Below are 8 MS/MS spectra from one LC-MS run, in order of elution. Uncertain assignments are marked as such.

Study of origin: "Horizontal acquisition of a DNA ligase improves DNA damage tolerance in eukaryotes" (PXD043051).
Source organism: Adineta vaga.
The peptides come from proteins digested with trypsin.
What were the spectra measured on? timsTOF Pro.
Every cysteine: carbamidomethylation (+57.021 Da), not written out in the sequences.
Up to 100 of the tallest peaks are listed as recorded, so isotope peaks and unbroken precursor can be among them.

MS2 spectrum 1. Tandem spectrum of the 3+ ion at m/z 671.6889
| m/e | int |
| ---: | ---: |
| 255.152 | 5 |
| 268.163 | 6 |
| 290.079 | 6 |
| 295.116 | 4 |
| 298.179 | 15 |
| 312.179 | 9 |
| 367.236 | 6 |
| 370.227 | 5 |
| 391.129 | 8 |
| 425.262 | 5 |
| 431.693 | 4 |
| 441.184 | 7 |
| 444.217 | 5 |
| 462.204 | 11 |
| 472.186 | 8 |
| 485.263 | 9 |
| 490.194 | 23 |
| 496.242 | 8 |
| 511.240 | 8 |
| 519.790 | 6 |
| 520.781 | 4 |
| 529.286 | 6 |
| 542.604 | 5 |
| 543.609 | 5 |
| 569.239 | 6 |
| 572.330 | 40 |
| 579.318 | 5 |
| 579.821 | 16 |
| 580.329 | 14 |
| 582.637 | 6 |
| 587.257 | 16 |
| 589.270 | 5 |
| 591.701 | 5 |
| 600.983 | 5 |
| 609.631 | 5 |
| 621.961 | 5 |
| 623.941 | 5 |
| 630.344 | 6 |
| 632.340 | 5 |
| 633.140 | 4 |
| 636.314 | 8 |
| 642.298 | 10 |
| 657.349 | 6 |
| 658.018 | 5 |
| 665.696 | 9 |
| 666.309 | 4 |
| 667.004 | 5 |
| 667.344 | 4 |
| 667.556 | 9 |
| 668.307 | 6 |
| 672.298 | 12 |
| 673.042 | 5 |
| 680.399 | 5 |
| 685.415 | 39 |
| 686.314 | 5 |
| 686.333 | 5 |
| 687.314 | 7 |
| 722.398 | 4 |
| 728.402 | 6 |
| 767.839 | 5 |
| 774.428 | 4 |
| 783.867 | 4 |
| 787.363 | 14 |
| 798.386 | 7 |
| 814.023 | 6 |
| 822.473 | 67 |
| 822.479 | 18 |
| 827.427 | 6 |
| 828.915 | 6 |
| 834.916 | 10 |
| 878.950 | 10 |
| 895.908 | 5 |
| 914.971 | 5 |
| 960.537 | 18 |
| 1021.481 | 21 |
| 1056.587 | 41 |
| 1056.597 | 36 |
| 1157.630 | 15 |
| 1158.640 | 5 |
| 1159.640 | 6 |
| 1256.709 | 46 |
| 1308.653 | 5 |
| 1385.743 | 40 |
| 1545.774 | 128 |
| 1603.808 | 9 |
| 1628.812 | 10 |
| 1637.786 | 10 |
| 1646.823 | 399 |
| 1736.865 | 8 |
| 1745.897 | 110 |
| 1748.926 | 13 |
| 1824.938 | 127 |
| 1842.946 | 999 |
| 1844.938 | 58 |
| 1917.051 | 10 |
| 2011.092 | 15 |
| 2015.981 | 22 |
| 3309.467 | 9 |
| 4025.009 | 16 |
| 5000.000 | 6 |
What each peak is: 312.179 [y2 +HR], 425.262 [y3 +L], 572.330 [y4 +F], 685.415 [y5 +L], 822.473 [y6 +H], 1056.587 [y8 +PH], 1157.630 [y9 +T], 579.318 [y9++], 1256.709 [y10 +V], 1385.743 [y11 +E], 1545.774 [y12 +C], 1646.823 [y13 +T], 1745.897 [y14 +V], 582.637 [y14+++], 1842.946 [y15 +P], 268.163 [b3 +GLP], 367.236 [b4 +V], 1628.812 [y13-H2O], 1824.938 [y15-H2O], 290.079 [internal CE], 298.179 [internal PVT], 391.129 [internal TCE], 485.263 [internal PHHL], 490.194 [internal VTCE], 686.314 [internal PVTCEV], 1158.640 [y9 isotope], 1159.640 [y9 2nd isotope]
Putative peptide: GLPVTCEVTPHHLFLHR
Conf.: almost certain, 99%
Competing matches: none
Elemental formula: C91H141N27O23S
Monoisotopic mass: 2012.0414 Da
Intensity explained: 77%
Backbone bonds with an ion: 13 of 16
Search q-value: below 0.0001

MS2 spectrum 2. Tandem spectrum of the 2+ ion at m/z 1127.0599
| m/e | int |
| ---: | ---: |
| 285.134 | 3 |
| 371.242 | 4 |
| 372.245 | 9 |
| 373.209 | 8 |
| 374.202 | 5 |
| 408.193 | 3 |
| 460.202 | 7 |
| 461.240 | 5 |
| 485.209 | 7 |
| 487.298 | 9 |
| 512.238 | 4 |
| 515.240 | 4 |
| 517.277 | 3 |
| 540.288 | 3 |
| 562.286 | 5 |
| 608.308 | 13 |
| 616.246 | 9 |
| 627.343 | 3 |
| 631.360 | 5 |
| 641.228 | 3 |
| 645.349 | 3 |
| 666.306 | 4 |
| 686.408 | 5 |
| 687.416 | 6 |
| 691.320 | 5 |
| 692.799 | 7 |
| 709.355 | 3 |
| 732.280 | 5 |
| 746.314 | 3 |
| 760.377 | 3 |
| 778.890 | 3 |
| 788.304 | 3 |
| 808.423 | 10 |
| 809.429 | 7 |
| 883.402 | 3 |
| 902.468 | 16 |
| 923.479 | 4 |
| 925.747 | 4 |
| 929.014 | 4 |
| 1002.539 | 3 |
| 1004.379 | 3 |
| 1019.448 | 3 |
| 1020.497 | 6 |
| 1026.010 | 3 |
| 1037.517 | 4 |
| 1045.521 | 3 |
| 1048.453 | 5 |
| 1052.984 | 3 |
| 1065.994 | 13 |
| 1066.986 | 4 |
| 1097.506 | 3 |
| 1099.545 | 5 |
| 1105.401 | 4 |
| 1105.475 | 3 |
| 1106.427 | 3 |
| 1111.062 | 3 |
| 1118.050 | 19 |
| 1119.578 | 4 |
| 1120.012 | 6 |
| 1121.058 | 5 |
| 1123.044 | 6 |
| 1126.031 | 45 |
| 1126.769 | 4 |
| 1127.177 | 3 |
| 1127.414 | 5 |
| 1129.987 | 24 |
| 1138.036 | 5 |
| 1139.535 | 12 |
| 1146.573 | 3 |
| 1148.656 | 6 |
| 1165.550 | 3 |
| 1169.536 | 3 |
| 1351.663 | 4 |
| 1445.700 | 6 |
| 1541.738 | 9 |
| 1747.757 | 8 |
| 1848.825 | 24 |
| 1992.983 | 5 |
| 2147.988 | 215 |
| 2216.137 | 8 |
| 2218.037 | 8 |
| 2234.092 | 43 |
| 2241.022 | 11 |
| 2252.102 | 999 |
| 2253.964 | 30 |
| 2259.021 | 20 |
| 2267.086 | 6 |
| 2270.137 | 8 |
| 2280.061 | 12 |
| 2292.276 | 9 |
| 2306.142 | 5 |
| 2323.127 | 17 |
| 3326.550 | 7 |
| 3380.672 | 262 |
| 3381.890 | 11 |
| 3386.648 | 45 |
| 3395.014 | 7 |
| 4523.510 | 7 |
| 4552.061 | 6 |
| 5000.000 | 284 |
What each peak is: 371.242 [y3 +PVR], 902.468 [y9], 1445.700 [y14], 1992.983 [y19], 1045.521 [y20++ +P], 461.240 [b4], 608.308 [b5 +F], 709.355 [b6 +T], 808.423 [b7 +V], 1351.663 [b12], 1118.050 [p-H2O++], 809.429 [b7 isotope]
Putative peptide: YPSLFTVNNDTVSANSATPVR
Conf.: about even, 60%
Competing matches: none

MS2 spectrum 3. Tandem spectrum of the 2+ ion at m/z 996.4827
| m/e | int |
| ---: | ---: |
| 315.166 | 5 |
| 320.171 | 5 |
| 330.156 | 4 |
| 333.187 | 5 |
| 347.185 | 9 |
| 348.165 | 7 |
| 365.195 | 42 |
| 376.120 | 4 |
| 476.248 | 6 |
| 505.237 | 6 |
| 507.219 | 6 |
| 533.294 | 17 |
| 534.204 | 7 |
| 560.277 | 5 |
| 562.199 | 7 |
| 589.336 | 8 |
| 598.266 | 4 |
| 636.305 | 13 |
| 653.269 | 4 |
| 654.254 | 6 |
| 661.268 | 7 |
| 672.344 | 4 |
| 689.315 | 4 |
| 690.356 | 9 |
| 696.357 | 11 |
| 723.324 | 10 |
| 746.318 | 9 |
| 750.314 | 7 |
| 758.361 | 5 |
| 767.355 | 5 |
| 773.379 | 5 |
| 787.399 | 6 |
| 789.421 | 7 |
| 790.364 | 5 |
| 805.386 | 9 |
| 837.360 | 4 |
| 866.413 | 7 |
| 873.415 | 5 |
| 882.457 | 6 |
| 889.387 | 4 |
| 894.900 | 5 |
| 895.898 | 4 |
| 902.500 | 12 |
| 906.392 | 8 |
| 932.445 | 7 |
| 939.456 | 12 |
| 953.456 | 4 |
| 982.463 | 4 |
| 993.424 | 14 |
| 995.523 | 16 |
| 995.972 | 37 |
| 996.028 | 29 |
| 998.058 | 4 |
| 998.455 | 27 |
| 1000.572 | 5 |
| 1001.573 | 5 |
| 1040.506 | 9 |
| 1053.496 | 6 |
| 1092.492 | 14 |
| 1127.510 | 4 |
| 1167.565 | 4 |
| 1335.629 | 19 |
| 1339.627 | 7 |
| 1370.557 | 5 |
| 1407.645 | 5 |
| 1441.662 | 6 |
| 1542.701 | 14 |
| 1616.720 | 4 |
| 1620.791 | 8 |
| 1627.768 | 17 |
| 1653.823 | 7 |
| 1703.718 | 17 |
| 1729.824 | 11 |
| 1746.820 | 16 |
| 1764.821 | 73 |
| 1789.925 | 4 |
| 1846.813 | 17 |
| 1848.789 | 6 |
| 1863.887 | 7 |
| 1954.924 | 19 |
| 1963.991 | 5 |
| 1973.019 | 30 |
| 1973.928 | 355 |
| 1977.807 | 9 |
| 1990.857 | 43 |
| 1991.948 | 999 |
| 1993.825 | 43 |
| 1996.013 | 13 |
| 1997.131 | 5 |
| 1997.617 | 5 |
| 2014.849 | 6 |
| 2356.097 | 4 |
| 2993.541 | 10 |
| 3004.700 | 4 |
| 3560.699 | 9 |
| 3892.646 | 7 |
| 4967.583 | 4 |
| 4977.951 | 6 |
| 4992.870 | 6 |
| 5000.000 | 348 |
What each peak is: 533.294 [y5], 696.357 [y6 +Y], 939.456 [y8 +GW], 1040.506 [y9 +T], 1627.768 [y14], 1764.821 [y15 +H], 1863.887 [y16 +V], 932.445 [y16++], 365.195 [b3 +QVH], 690.356 [b6 +PDL], 805.386 [b7 +D], 1053.496 [b9 +FT], 315.166 [y3-H2O], 1746.820 [y15-H2O], 347.185 [b3-H2O], 348.165 [b3-NH3], 672.344 [b6-H2O], 1441.662 [b12-H2O], 1542.701 [b13-H2O], 1991.948 [p]
Putative peptide: QVHPDLDFTGWYTVEGK
Conf.: highly likely, 90%
Competing matches: none
Elemental formula: C92H130N22O28
Monoisotopic mass: 1990.9425 Da
Intensity explained: 47%
Backbone bonds with an ion: 9 of 16
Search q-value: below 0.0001

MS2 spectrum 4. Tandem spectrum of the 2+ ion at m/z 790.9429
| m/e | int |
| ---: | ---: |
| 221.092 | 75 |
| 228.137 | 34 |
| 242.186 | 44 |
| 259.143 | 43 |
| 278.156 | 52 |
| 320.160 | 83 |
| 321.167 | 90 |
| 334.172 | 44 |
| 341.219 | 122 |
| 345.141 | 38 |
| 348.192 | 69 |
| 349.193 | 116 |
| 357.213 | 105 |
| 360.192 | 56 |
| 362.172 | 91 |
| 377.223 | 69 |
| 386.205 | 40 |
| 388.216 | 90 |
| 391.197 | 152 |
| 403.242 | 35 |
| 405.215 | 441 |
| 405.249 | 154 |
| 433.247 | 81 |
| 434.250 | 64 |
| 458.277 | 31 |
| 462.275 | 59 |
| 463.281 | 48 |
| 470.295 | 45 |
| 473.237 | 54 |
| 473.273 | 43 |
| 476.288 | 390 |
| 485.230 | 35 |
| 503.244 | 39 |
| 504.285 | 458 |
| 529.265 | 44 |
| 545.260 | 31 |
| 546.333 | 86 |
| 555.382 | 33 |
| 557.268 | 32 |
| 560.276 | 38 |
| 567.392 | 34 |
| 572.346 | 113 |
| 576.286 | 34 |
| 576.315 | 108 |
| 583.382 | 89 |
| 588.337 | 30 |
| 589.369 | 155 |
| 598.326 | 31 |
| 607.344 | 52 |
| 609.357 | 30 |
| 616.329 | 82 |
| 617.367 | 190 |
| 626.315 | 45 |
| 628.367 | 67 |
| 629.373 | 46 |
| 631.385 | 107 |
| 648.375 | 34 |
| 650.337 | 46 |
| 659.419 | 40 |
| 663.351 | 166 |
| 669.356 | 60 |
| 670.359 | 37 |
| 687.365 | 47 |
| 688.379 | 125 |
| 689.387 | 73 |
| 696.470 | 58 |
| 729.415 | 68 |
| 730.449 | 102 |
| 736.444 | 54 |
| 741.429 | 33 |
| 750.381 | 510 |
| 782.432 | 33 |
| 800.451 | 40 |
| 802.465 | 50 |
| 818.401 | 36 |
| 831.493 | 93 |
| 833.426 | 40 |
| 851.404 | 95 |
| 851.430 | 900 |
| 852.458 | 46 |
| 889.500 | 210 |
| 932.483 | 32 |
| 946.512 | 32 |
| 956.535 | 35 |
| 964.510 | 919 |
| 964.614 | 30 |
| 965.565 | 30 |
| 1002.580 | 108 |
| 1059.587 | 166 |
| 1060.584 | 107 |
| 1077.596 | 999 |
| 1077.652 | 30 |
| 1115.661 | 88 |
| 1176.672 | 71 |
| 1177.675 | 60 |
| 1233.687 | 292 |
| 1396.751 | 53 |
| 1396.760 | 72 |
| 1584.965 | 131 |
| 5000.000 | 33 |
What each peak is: 278.156 [y2 +MK], 349.193 [y3 +A], 462.275 [y4 +L], 576.315 [y5 +N], 964.510 [y9], 1077.596 [y10 +L], 1176.672 [y11 +V], 1233.687 [y12 +G], 1396.751 [y13 +Y], 348.192 [b3 +ALY], 405.215 [b4 +G], 504.285 [b5 +V], 617.367 [b6 +L], 946.512 [y9-H2O], 1059.587 [y10-H2O], 476.288 [a5], 589.369 [a6], 782.432 [p-NH3++], 320.160 [internal YGV], 433.247 [internal LYGV], 1060.584 [y10-H2O isotope], 1177.675 [y11 isotope]
Putative peptide: ALYGVLVTSTNLAMK
Conf.: more likely than not, 75%
Competing matches: none

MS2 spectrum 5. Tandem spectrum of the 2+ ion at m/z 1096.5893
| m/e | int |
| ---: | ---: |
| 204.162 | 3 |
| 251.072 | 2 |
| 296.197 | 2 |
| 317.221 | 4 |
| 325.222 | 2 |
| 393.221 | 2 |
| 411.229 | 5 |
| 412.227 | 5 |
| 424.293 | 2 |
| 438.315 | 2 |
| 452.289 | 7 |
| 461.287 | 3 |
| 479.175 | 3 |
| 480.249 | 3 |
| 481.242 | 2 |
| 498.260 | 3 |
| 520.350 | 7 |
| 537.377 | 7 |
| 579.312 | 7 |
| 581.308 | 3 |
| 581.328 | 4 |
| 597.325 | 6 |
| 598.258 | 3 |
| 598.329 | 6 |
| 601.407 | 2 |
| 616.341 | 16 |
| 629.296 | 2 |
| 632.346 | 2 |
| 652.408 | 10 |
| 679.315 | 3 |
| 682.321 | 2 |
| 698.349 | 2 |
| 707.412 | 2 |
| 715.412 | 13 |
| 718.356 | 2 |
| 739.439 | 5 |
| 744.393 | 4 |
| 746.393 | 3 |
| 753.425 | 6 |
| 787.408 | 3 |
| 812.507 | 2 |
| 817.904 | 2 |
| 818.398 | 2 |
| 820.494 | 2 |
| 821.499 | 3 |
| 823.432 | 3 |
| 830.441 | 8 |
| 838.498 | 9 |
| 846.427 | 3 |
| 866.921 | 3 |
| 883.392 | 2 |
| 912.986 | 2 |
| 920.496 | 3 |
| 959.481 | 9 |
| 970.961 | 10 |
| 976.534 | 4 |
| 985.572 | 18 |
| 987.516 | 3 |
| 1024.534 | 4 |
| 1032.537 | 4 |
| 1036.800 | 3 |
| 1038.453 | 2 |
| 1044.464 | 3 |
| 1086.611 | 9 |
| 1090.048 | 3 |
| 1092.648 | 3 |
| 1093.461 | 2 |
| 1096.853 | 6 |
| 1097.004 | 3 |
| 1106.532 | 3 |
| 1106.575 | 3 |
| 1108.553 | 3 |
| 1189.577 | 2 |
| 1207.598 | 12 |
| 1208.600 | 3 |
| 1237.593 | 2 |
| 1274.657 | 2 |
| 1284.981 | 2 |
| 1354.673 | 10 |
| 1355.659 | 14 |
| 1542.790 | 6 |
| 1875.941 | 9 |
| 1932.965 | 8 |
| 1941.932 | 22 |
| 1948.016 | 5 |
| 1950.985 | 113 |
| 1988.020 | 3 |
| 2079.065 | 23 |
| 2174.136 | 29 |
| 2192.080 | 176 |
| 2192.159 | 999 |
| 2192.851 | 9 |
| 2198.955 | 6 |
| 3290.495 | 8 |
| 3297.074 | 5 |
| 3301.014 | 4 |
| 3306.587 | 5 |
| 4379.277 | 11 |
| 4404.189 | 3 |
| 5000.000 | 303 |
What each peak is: 317.221 [y3 +IGK], 616.341 [y6 +NNA], 715.412 [y7 +V], 959.481 [y9 +DE], 1207.598 [y11 +TF], 1354.673 [y12 +F], 1950.985 [y18], 2079.065 [y19 +K], 438.315 [b4], 537.377 [b5 +V], 652.408 [b6 +D], 739.439 [b7 +S], 838.498 [b8 +V], 985.572 [b9 +F], 1086.611 [b10 +T], 1875.941 [b17], 1189.577 [y11-H2O], 718.356 [y13-H2O++], 1932.965 [y18-H2O], 520.350 [b5-NH3], 820.494 [b8-H2O], 2192.159 [p], 1208.600 [y11 isotope]
Putative peptide: IKPVVDSVFTFDEVNNAIGK
Conf.: highly likely, 90%
Competing matches: none
Elemental formula: C100H158N24O31
Monoisotopic mass: 2191.1525 Da
Intensity explained: 61%
Backbone bonds with an ion: 13 of 19
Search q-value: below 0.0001

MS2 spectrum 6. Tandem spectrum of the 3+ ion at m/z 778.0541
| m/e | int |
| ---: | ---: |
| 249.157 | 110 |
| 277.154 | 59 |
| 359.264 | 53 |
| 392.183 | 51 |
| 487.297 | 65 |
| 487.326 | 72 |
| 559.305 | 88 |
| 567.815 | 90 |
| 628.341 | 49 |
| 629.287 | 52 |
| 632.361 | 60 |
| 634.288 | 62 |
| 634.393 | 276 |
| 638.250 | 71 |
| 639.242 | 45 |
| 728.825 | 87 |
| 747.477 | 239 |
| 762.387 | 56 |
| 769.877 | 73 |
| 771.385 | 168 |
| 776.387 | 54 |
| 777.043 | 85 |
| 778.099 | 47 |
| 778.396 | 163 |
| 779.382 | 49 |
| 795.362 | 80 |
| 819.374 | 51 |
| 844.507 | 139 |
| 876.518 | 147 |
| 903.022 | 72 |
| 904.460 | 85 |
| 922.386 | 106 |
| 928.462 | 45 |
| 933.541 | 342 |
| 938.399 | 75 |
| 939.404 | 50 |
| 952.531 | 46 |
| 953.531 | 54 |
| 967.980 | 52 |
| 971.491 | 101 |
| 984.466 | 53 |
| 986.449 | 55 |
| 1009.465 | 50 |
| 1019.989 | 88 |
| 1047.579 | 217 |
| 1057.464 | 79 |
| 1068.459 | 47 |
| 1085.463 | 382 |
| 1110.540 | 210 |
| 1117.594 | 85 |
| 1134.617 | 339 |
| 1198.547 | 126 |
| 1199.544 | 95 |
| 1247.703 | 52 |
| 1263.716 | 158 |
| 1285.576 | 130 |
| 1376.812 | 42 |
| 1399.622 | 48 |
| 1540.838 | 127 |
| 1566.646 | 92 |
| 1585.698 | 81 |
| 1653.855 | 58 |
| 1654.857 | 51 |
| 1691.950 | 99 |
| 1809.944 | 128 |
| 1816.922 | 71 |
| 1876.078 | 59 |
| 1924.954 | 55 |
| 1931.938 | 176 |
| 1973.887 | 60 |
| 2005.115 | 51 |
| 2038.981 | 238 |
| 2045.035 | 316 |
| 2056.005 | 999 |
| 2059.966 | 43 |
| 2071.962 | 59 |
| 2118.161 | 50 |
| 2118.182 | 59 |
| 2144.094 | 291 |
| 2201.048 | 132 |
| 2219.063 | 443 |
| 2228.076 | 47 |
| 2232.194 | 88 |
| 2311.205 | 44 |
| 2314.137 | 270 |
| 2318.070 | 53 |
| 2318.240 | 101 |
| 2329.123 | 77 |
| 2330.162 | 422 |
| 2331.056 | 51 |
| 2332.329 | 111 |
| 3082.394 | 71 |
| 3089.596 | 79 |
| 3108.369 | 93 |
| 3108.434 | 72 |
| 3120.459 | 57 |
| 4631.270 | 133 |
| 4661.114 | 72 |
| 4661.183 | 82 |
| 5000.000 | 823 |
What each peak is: 359.264 [y3 +VLK], 487.326 [y4 +Q], 634.393 [y5 +F], 747.477 [y6 +L], 876.518 [y7 +E], 933.541 [y8 +G], 1047.579 [y9 +N], 1134.617 [y10 +S], 567.815 [y10++], 1247.703 [y11 +I], 1809.944 [y16], 2056.005 [y18 +DM], 2219.063 [y19 +Y], 277.154 [b2 +IY], 392.183 [b3 +D], 638.250 [b5 +MD], 938.399 [b8 +KDG], 1085.463 [b9 +F], 1198.547 [b10 +I], 1285.576 [b11 +S], 1399.622 [b12 +N], 728.825 [b13++ +G], 1585.698 [b14 +E], 1973.887 [b17 +LFQ], 1117.594 [y10-NH3], 559.305 [y10-NH3++], 2038.981 [y18-NH3], 1019.989 [y18-NH3++], 2201.048 [y19-H2O], 634.288 [b11-H2O++], 249.157 [a2], 1057.464 [a9], 939.404 [b8 isotope], 1199.544 [b10 isotope]
Putative peptide: IYDMDKDGFISNGELFQVLK
Conf.: almost certain, 99%
Competing matches: none
Elemental formula: C106H162N24O33S
Monoisotopic mass: 2331.1457 Da
Intensity explained: 45%
Backbone bonds with an ion: 15 of 19
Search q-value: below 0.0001

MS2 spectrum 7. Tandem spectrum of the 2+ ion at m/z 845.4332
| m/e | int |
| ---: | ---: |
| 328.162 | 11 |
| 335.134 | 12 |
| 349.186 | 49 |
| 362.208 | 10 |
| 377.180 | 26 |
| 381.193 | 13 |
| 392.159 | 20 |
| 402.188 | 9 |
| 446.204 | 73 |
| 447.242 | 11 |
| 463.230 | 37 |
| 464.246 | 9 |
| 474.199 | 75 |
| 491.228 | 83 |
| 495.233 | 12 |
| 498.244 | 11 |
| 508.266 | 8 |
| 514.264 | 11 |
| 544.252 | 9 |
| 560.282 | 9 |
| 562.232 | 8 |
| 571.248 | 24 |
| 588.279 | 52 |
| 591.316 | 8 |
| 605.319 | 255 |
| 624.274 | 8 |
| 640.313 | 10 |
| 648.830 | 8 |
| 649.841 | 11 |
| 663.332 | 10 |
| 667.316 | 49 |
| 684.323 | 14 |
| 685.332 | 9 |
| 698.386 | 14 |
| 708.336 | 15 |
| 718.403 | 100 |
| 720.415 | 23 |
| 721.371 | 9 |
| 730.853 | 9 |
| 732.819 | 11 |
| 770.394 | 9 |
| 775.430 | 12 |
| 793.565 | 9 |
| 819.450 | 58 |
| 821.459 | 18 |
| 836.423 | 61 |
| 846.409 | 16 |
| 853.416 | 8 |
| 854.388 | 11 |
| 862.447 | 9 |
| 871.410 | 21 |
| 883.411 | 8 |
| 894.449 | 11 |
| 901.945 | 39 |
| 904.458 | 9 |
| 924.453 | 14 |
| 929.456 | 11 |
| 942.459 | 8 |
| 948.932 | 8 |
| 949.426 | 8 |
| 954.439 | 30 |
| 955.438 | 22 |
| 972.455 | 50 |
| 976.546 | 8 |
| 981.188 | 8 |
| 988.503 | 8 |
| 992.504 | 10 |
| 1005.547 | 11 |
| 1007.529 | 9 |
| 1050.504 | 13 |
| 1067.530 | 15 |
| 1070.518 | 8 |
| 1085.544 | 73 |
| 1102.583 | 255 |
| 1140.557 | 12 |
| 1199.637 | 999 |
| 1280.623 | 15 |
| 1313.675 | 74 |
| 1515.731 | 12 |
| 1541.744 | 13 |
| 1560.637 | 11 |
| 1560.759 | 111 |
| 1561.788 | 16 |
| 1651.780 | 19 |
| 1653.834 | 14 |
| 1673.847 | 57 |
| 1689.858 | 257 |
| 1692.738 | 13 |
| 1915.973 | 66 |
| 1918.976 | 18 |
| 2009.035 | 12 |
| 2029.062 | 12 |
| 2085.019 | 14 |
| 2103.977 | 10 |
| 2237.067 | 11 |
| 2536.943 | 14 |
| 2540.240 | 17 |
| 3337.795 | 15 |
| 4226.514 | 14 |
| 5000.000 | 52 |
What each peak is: 508.266 [y3 +WFR], 605.319 [y4 +P], 718.403 [y5 +L], 819.450 [y6 +T], 1102.583 [y8 +PW], 1199.637 [y9 +P], 1313.675 [y10 +N], 377.180 [b4], 491.228 [b5 +N], 588.279 [b6 +P], 871.410 [b8 +PW], 972.455 [b9 +T], 1085.544 [b10 +L], 1515.731 [b13 +PWF], 988.503 [y7-NH3], 591.316 [y9-H2O++], 648.830 [y10-NH3++], 474.199 [b5-NH3], 571.248 [b6-NH3], 667.316 [b7-H2O], 854.388 [b8-NH3], 954.439 [b9-H2O], 1067.530 [b10-H2O], 349.186 [a4], 463.230 [a5], 560.282 [a6], 836.423 [p-H2O++], 1689.858 [p], 335.134 [internal GYN], 381.193 [internal PPW], 392.159 [internal GGYN], 495.233 [internal NPPW], 955.438 [b9-H2O isotope]
Putative peptide: VGGYNPPWTLPWFR
Conf.: almost certain, 99%
Competing matches: none
Elemental formula: C84H112N20O18
Monoisotopic mass: 1688.8463 Da
Intensity explained: 72%
Backbone bonds with an ion: 8 of 13
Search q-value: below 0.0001

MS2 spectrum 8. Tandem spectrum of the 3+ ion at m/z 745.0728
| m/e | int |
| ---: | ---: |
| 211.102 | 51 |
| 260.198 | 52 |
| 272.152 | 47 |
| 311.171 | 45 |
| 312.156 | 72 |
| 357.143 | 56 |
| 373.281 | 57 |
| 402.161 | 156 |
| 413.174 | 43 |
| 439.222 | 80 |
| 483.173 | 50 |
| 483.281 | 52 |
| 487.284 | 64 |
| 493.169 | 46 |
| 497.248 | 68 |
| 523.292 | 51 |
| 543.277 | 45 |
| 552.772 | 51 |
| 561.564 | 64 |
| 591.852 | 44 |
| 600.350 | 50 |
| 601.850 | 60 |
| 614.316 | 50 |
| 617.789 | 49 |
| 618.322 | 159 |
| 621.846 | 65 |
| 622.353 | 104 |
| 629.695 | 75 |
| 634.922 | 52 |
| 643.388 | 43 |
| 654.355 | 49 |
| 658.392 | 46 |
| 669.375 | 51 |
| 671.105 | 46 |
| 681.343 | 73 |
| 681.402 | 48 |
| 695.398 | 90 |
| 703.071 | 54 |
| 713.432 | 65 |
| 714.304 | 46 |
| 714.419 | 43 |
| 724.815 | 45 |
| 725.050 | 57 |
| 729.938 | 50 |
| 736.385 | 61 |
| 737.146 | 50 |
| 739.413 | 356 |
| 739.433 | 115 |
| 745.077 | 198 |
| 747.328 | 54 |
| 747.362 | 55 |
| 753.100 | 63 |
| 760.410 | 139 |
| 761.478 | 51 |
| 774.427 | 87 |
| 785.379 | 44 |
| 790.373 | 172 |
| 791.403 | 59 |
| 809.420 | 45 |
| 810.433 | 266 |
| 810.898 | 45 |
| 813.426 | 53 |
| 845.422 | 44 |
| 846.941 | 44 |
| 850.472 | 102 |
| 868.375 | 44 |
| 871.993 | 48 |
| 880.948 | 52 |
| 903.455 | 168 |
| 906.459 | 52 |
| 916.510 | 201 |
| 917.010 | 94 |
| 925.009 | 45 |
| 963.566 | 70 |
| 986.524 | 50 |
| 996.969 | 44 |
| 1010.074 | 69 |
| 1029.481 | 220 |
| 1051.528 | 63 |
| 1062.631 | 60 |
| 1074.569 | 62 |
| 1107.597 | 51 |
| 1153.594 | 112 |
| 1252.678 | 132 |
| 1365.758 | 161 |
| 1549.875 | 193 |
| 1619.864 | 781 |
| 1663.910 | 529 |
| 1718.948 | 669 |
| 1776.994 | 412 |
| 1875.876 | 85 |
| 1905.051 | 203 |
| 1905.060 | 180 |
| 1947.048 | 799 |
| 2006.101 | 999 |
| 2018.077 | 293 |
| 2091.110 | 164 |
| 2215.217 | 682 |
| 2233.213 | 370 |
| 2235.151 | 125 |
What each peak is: 260.198 [y2 +IK], 373.281 [y3 +L], 621.846 [y10++], 695.398 [y11++ +F], 1619.864 [y13 +TE], 810.433 [y13++], 1718.948 [y14 +V], 916.510 [y15++ +L], 1947.048 [y16 +D], 2018.077 [y17 +A], 402.161 [b5], 614.316 [b7 +LV], 917.010 [y15++ isotope]
Putative peptide: SGAADLVTEFDQRVEEILIK
Conf.: highly likely, 90%
Competing matches: none
Elemental formula: C98H161N25O34
Monoisotopic mass: 2232.1638 Da
Intensity explained: 27%
Backbone bonds with an ion: 9 of 19
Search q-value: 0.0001